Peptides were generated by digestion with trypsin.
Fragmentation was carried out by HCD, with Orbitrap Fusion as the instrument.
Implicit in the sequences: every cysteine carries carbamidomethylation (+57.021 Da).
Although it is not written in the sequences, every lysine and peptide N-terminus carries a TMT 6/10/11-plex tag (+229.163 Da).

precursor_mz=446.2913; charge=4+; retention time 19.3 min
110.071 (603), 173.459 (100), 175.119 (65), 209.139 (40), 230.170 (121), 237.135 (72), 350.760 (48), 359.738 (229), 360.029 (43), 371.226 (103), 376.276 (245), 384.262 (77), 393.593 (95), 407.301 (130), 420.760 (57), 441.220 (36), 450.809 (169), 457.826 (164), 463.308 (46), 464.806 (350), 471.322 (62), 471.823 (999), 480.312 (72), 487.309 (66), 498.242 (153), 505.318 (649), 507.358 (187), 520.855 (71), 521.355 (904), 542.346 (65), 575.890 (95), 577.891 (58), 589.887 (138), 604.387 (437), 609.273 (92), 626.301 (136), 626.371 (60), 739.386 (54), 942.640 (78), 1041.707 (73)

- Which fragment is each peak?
  m/z 376.276: y1 +K
m/z 505.318: y2 +E
m/z 604.387: y3 +V
m/z 371.226: y4++ +H
m/z 420.760: y5++ +V
m/z 350.760: b2++ +KI
m/z 407.301: b3++ +I
m/z 942.640: b4 +E
m/z 471.823: b4++
m/z 1041.707: b5 +V
m/z 521.355: b5++
m/z 589.887: b6++ +H
m/z 393.593: b6+++
m/z 487.309: y2-H2O
m/z 463.308: b4-NH3++
m/z 209.139: VH-CO internal
m/z 237.135: VH internal
m/z 110.071: imm. H
m/z 230.170: tag ion

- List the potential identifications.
  KIIEVHVEK [secure]

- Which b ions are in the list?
  b2, b3, b4, b5 and b6.

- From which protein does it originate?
  DnaJ homolog subfamily A member 4 (DNAJA4, Q8WW22), residues 207 to 215.